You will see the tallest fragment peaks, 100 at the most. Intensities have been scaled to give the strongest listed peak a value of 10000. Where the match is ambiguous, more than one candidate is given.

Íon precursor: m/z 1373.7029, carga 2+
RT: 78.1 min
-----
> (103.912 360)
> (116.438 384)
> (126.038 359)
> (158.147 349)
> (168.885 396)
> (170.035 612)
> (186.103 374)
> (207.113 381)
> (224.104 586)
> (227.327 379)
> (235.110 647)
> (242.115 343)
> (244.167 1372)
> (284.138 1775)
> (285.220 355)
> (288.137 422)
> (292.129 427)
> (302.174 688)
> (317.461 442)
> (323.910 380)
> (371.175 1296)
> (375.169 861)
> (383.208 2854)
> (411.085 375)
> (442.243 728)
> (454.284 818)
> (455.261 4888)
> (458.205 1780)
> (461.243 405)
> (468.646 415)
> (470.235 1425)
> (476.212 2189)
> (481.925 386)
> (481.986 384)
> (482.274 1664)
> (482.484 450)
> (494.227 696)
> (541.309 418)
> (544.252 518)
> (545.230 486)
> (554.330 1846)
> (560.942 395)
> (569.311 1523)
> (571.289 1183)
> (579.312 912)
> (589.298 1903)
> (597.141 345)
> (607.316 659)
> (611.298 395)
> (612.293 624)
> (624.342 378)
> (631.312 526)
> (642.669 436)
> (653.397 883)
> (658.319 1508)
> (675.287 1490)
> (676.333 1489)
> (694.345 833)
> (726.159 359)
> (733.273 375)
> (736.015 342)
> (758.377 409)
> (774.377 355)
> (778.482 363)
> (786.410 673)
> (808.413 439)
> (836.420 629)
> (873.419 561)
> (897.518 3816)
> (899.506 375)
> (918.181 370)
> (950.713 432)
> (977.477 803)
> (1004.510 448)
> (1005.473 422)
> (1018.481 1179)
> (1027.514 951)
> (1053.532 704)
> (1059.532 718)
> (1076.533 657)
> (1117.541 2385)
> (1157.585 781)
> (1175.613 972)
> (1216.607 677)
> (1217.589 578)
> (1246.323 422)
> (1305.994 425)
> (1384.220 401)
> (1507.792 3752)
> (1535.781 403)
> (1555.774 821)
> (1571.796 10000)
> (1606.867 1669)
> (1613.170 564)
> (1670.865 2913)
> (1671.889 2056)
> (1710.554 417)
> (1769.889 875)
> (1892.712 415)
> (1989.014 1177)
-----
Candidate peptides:
#1 SFGTTISPWVVPMDALM[Oxidation]PFVVPNPK [weak]
#2 SFGTTISPWVVPM[Oxidation]DALMPFVVPNPK [weak]
Same sequence; the site is what is uncertain.
Protein match: Fumarylacetoacetase (Fah, P35505)
Location: 254-278
Precursor neutral mass: 2745.391 Da
Ion assignments (top candidate):
a2	207.113
b2	235.110
y2	244.167
internal PW	284.138
b3	292.129
internal TIS	302.174
internal SPW	371.175
b4-H2O	375.169
internal PWV	383.208
y4	455.261
b5-H2O	476.212
internal PWVV	482.274
b5	494.227
y5	554.330
a6	579.312
b6-H2O	589.298
b6	607.316
y6	653.397
internal PMDALM[Oxidation]	675.287
b7-H2O	676.333
b7	694.345
y14^2+	786.410
y8	897.518
b9	977.477
y9-NH3	1027.514
b10	1076.533
b11-H2O	1157.585
b11	1175.613
y14-CH4SO	1507.792
y14	1571.796
y15-CH4SO	1606.867
y15	1670.865

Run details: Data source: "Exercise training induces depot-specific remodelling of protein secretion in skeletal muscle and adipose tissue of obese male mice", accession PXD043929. Organism of origin: Mus musculus. Conditions of this sample: material: visceral (epididymal) adipose tissue explant secretome; treatment: exercise training; health: obese; medium: EX-CELL 325 PF CHO serum-free medium. Protease used: trypsin.